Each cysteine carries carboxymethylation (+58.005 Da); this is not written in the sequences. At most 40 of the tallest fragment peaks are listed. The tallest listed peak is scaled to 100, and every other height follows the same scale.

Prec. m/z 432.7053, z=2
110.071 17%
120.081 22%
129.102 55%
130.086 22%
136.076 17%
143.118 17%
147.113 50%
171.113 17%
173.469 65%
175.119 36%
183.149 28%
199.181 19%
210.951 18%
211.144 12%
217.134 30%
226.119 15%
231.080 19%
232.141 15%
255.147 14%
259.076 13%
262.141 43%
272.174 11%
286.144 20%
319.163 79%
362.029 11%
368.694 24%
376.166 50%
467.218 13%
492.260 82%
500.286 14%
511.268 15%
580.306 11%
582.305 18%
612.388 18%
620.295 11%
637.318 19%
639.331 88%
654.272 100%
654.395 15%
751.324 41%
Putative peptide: LPCFNGR 0.90
PTMs: only the fixed ones; Chemical formula: C37H57N11O11S; Precursor mass error: +0.1 ppm; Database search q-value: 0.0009
Peak annotations:
110.071 17% <?>
120.081 22% <immonium F>
129.102 55% <?>
130.086 22% <?>
136.076 17% <?>
143.118 17% <?>
147.113 50% <?>
171.113 17% <?>
173.469 65% <?>
175.119 36% <y1>
183.149 28% <a2>
199.181 19% <?>
210.951 18% <?>
211.144 12% <b2>
217.134 30% <?>
226.119 15% <?>
231.080 19% <?>
232.141 15% <y2>
255.147 14% <?>
259.076 13% <?>
262.141 43% <?>
272.174 11% <?>
286.144 20% <?>
319.163 79% <?>
362.029 11% <?>
368.694 24% <?>
376.166 50% <y6^2>
467.218 13% <?>
492.260 82% <?>
500.286 14% <?>
511.268 15% <?>
580.306 11% <?>
582.305 18% <?>
612.388 18% <?>
620.295 11% <?>
637.318 19% <?>
639.331 88% <?>
654.272 100% <y5>
654.395 15% <?>
751.324 41% <y6>

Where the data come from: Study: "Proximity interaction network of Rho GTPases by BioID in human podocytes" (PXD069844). organism=Homo sapiens. Sample conditions: material: immortalized podocytes, streptavidin pulldown; treatment: BioID bait Rac1; genotype: wild type. The peptides come from proteins digested with trypsin. Instrument | Orbitrap Fusion.